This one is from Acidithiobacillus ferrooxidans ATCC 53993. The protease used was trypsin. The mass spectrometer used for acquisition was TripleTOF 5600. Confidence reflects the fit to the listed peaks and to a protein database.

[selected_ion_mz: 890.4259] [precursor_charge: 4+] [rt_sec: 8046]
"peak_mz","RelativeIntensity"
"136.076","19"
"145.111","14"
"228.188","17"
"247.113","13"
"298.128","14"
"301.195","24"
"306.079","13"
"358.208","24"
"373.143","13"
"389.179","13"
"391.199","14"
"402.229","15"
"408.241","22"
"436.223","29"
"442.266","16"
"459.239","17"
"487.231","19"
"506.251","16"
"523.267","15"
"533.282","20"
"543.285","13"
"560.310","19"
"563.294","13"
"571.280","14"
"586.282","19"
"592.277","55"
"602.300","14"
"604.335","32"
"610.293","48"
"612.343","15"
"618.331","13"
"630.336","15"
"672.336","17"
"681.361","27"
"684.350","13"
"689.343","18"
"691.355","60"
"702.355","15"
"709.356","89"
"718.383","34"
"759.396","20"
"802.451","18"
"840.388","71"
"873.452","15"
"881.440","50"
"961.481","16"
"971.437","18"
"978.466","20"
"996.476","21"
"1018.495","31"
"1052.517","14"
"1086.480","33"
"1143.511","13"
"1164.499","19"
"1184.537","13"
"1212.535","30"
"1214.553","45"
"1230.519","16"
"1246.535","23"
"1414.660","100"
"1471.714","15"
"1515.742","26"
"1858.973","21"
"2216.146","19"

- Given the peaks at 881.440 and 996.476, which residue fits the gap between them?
  Difference 115.036, in line with aspartate (D) (residue mass 115.027).

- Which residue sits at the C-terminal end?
  Residue: arginine (R).

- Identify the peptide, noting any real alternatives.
  [iTRAQ4plex]-SGFSSVMMDGSLLEDAK[iTRAQ4plex]TPASYDYNATVTGR
Est. probability: 0.99

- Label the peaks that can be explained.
  Y immonium 136.076; a3 408.241; b3 436.223; b4 523.267; int. DAK[iTRAQ4plex]T 560.310; b5-H2O 592.277; y6 604.335; b5 610.293; b6-H2O 691.355; b6 709.356; y7 718.383; b7 840.388; y8 881.440; b8 971.437; y9-H2O 978.466; y9 996.476; b9 1086.480; b10 1143.511; b11-H2O 1212.535; b11 1230.519; y13 1414.660; y16 1858.973

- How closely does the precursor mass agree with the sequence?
  m/z calculated: 890.4297. Resulting error: -4.3 ppm.

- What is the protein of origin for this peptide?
  Fructose-1,6-bisphosphate aldolase (DN052_12450, A0A2W1K0W2), residues 97 to 127.

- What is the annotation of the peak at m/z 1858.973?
  m/z 1858.973 corresponds to y16, i.e. the last 16 residues (AKTPASYDYNATVTGR), charge 1+.

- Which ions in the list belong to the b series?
  b3, b4, b5, b6, b7, b8, b9, b10 and b11.